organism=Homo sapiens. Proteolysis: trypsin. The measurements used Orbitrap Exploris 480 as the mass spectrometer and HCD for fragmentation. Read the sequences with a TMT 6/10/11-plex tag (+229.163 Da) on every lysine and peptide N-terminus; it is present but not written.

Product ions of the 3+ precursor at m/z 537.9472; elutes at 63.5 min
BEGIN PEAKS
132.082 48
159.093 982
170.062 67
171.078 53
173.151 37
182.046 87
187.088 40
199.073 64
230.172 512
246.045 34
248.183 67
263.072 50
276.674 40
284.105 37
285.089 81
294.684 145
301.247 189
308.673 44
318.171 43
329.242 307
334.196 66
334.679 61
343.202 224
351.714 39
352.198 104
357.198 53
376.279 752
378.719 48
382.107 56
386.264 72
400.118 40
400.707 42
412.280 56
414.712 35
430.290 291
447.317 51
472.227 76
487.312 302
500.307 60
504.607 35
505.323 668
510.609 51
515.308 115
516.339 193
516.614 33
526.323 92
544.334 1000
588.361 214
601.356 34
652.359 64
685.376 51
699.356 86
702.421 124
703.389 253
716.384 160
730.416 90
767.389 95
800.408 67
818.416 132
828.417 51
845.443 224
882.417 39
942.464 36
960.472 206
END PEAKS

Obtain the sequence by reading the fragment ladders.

Precursor record: m/z 537.9472 | charge 3+ | neutral mass 1610.820 Da.

y ions, from the C-terminus, starting at water plus a proton (19.018):
y1 376.279: +357.261 = K(+229.16)
y2 505.323: +129.044 = E
y3 652.359: +147.036 = M(+15.99)
y4 767.389: +115.030 = D
y5 882.417: +115.028 = D
Step from the final y ion to the whole peptide (MH+): 729.41 = an open gap

With a proton (1.007) as the starting point, the b ladder from the N-terminus reads:
b1 329.242: +328.235 = V with the terminal +229.16
b2 430.290: +101.048 = T
b3 544.334: +114.044 = N
b4 730.416: +186.082 = W
b5 845.443: +115.027 = D
b6 960.472: +115.029 = D
Last b -> MH+ - H2O (whole peptide): 633.34 = an open gap

Assigned peptide VTNWDDM[+15.9949]EK, theoretical mass 1610.802 Da.

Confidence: 0.99
Interpreted peaks: 159.09 = Imm-W | 230.17 = cleaved tag | 263.07 = int DM[+15.9949] | 301.25 = a1 | 318.17 = y3-NH3++ | 329.24 = b1 | 376.28 = y1 | 412.28 = b2-H2O | 430.29 = b2 | 487.31 = y2-H2O | 505.32 = y2 | 516.34 = a3 | 516.61 = precursor-CH4SO+++ | 526.32 = b3-H2O | 544.33 = b3 | 588.36 = y3-CH4SO | 652.36 = y3 | 702.42 = a4 | 703.39 = y4-CH4SO | 730.42 = b4 | 767.39 = y4 | 818.42 = y5-CH4SO | 828.42 = b5-NH3 | 845.44 = b5 | 882.42 = y5 | 942.46 = b6-H2O | 960.47 = b6